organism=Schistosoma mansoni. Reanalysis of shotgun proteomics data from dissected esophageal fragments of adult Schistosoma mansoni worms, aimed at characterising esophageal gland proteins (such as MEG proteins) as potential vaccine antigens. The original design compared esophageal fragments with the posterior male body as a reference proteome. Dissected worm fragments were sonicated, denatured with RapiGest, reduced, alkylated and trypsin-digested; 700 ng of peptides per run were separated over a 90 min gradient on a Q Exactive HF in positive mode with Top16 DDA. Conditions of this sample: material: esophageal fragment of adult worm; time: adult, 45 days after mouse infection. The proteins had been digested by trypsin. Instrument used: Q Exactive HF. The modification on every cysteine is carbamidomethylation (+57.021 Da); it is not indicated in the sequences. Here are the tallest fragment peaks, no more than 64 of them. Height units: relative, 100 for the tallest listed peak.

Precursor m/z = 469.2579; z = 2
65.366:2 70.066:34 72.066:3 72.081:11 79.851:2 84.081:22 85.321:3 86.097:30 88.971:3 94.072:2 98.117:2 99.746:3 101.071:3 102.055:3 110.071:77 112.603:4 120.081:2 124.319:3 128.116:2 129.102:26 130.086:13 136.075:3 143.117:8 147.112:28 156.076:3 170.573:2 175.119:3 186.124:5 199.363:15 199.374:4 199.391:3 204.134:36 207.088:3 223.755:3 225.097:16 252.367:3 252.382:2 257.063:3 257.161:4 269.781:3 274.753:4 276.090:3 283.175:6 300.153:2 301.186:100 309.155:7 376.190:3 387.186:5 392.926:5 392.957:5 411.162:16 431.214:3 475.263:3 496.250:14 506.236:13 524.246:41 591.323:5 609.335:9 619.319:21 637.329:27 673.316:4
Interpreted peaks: y1 +K 147.112; y2 +G 204.134; y3 +P 301.186; b2 +HS 225.097; b4 +GE 411.162; b5 +L 524.246; b6 +L 637.329; y1-H2O 129.102; y1-NH3 130.086; y2-H2O 186.124; y3-H2O 283.175; b2-H2O 207.088; b5-H2O 506.236; b6-H2O 619.319; a5 496.250; a6 609.335; internal GEL 300.153; internal SGEL 387.186; imm(P) 70.066; imm(K-NH3) 84.081; imm(L/I) 86.097; imm(E) 102.055; imm(H) 110.071
Candidates, best first:
1) HSGELLPGK - 99%
Monoisotopic mass: 936.5029 Da | Precursor error: -1.7 ppm | Intensity explained: 79% | Backbone bonds with an ion: 6 of 8 | Species: Schistosoma mansoni | Precursor neutral mass: 936.501 Da | Order not shown by the fragments: H1-S2, G3-E4